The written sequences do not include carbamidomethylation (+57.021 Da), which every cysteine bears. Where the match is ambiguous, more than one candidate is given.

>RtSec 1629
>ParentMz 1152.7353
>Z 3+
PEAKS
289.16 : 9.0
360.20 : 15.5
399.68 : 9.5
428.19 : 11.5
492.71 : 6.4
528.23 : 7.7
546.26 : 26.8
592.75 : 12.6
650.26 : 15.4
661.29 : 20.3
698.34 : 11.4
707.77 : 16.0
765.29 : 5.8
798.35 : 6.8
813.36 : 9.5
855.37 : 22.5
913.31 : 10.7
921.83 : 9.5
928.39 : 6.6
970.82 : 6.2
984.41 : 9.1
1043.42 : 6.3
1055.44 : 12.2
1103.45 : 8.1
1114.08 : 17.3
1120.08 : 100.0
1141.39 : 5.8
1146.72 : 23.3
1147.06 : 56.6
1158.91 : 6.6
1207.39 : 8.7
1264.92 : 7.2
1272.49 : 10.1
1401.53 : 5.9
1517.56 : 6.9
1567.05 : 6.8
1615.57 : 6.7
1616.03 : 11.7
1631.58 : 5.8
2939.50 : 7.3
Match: KPEVEDDDDNDEDDS[Phospho]EDDDEAEGHDGEAGGR
Probability: 0.99
Chemical formula: C128H187N38O73P; Error: +0.4 ppm; Share of listed intensity explained: 89%; Bonds covered: 21 of 30; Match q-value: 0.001; Species: Arabidopsis thaliana; Precursor neutral mass: 3455.184 Da; Cleavage: one end was not made by the enzyme; Order taken from the database: K1-P2, E3-D6, N10-D11, S15-E16, G26-E27, G29-R31
Annotation:
ion	m/z
y3	289.16
y4	360.20
y8++	399.68
y9++	428.19
y10++	492.71
y11++	528.23
y6	546.26
y12++	592.75
y13++	650.26
y7	661.29
b6	698.34
y14++	707.77
y15++	765.29
y8	798.35
b7	813.36
y9	855.37
y17++	913.31
y18-H3PO4++	921.83
b8	928.39
y18++	970.82
y10	984.41
b9	1043.42
y11	1055.44
parent-H3PO4+++	1120.08
parent-H2O+++	1146.72
parent-NH3+++	1147.06
y22++	1207.39
b11	1272.49
b12	1401.53
y29-H3PO4++	1567.05
y30-H3PO4++	1615.57
y29++	1616.03
b14	1631.58

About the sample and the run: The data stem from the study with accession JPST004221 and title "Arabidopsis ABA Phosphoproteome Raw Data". Source organism: Arabidopsis thaliana. The sample: strain: Col-0; genotype: wild type; material: root; treatment: abscisic acid (ABA); dose: 50 µM; time: 0 min; extract: phosphopeptide enrichment (HAMMOC). Protein cleavage by trypsin. How were the spectra acquired? On Q Exactive, using HCD.